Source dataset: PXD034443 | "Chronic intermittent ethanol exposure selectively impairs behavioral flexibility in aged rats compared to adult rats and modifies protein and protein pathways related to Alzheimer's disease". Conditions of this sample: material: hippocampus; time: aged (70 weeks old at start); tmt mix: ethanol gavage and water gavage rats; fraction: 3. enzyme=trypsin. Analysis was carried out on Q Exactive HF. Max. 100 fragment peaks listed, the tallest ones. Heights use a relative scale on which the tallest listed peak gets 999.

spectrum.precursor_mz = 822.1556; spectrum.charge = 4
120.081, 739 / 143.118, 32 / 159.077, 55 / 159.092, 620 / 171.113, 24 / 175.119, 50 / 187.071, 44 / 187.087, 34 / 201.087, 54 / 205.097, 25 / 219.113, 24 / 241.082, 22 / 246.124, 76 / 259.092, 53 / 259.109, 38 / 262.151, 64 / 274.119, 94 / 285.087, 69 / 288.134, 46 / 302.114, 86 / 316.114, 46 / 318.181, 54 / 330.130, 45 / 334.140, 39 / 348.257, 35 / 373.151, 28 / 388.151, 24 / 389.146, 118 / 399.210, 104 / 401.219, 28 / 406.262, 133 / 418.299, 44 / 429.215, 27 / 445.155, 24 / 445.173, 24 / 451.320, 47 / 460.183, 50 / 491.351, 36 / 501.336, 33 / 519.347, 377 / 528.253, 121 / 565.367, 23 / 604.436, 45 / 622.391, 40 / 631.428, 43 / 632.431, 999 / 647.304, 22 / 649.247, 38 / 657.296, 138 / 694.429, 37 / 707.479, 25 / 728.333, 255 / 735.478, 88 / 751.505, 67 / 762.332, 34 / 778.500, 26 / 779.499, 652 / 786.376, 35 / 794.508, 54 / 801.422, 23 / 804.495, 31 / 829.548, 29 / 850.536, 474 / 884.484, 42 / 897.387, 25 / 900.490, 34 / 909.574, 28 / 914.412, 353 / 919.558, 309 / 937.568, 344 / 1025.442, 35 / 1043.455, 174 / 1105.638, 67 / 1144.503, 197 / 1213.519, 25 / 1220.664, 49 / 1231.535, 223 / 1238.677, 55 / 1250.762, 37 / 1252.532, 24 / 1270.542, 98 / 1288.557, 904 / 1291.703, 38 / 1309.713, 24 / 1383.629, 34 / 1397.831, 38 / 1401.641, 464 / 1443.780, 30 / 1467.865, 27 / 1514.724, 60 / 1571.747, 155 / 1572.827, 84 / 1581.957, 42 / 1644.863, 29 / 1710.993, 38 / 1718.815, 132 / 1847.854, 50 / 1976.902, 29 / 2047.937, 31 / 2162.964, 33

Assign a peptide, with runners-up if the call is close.
(tmtpro)-TILFASWDAEEFGLLGSTEWAEEHSR (99%)

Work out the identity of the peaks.
y1 = 175.119 | y2 = 262.151 | y3 = 399.210 | y4 = 528.253 | y5 = 657.296 | y6 = 728.333 | y7 = 914.412 | y8 = 1043.455 | y9 = 1144.503 | y10 = 1231.535 | y11 = 1288.557 | y12 = 1401.641 | y13 = 1514.724 | y14 = 1571.747 | y14^2+ = 786.376 | y15 = 1718.815 | y16 = 1847.854 | y17 = 1976.902 | y18 = 2047.937 | y19 = 2162.964 | b1 = 406.262 | b2 = 519.347 | b3 = 632.431 | b4 = 779.499 | b5 = 850.536 | b6 = 937.568 | b8 = 1238.677 | b9 = 1309.713 | y7-NH3 = 897.387 | y8-H2O = 1025.442 | y10-H2O = 1213.519 | y11-H2O = 1270.542 | y12-H2O = 1383.629 | b2-H2O = 501.336 | b6-H2O = 919.558 | b7-H2O = 1105.638 | b8-H2O = 1220.664 | b9-H2O = 1291.703 | a2 = 491.351 | a3 = 604.436 | a4 = 751.505 | a6 = 909.574 | int GL-CO = 143.118 | int AS = 159.077 | int GL = 171.113 | int DA = 187.071 | int AE = 201.087 | int FG = 205.097 | int FA = 219.113 | int EE-H2O = 241.082 | int SW-CO = 246.124 | int EE = 259.092 | int SW = 274.119 | int WD = 302.114 | int DAE = 316.114 | int FGL = 318.181 | int AEE = 330.130 | int EFG = 334.140 | int WDA = 373.151 | int SWD = 389.146 | int DAEE = 445.155 | int ASWD = 460.183 | immonium F = 120.081 | immonium W = 159.092

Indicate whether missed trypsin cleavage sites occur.
Zero missed sites.